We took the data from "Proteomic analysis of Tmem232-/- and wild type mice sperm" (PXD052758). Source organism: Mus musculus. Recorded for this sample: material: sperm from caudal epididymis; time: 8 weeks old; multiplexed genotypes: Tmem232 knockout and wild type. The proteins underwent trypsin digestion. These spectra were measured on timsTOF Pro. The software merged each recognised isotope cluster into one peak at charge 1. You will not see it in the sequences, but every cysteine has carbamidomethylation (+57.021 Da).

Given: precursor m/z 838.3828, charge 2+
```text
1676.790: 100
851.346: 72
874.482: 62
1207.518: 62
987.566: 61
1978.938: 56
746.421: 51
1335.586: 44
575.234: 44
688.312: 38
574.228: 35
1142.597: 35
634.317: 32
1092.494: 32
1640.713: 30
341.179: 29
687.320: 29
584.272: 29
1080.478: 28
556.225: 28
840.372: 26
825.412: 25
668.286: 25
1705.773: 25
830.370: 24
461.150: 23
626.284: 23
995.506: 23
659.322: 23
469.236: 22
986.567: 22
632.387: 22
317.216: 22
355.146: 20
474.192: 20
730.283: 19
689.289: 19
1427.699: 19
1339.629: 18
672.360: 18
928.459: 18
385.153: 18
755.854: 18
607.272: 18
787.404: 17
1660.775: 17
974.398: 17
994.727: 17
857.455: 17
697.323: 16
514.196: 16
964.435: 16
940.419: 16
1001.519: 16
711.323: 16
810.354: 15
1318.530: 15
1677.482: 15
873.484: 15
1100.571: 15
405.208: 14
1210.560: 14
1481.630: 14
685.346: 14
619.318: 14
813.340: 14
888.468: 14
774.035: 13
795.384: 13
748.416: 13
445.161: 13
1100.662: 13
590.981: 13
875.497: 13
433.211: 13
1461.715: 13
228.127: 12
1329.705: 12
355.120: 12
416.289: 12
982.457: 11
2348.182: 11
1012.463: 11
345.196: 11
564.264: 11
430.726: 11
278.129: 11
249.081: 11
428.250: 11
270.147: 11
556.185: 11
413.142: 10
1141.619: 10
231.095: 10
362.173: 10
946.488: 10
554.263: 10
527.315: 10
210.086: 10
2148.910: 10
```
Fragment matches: y5 (607.272), y7 (851.346), y8 (964.435), y9 (1092.494), y10 (1207.518), y11 (1335.586), y11++ (668.286), b3 (341.179), b4 (469.236), b5 (584.272), b7 (825.412), b8 (940.419), y11-NH3 (1318.530), b2-H2O (210.086)
Likeliest peptide: [Delta:H(2)C(2)]-NSLQDQLDEEMEAK - 0.85
Mods: an acetaldehyde adduct on the N-terminus; Calculated monoisotopic mass: 1674.7407 Da; Explained intensity: 19%; Bond coverage: 7 of 13; Protein's organism: Mus musculus; Measured neutral mass: 1674.751 Da; Residues whose order the peaks leave open: N1-L3, E10-K14